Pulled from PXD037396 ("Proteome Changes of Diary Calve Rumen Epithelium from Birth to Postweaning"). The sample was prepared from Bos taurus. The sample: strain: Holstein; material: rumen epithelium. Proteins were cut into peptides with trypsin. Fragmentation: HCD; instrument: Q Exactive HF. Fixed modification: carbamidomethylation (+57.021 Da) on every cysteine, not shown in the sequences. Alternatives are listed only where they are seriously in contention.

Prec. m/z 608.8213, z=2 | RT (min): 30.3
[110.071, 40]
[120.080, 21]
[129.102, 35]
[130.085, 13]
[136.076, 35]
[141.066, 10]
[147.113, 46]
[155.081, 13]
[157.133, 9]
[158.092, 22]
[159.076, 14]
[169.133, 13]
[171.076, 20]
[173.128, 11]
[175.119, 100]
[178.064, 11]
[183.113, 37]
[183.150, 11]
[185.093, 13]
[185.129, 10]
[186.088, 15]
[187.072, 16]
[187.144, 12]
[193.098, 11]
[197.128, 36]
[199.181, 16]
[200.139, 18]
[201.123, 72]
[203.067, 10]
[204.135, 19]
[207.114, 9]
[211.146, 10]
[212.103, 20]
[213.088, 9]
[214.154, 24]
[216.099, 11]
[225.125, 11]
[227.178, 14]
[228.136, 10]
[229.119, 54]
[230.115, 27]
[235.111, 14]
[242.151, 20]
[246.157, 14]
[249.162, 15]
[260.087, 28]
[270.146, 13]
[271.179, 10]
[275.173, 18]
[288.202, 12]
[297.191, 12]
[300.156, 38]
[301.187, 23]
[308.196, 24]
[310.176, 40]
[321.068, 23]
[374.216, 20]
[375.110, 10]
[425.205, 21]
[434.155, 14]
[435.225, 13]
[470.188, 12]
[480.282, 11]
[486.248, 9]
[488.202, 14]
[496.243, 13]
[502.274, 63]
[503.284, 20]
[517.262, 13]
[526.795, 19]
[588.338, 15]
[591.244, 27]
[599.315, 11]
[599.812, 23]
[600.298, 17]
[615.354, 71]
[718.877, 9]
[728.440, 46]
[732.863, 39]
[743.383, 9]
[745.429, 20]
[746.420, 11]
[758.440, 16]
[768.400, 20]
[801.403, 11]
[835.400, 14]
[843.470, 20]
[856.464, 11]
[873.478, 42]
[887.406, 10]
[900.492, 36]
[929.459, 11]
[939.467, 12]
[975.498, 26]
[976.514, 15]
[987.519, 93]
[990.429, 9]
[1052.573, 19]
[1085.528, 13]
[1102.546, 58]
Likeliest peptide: LDSGDLLQQAR with an M+1 precursor, high
PTMs: none
Chemical formula: C50H86N16O19
Theoretical neutral mass: 1214.6255 Da
Matched intensity: 35%
Backbone bonds with an ion: 10 of 10
Stretches of unproven order: none
Identified fragments: 175.12 [y1], 987.52 [y9], 201.12 [a2], 615.35 [y5], 502.27 [y4], 1102.55 [y10], 229.12 [b2], 728.44 [y6], 900.49 [y8], 260.09 [internal DSG], 599.81 [p-17^2+], 158.09 [y1-17], 374.22 [y3], 843.47 [y7], 246.16 [y2], 488.20 [b5], 1085.53 [y10-17], 470.19 [b5-18], 599.32 [p-18^2+]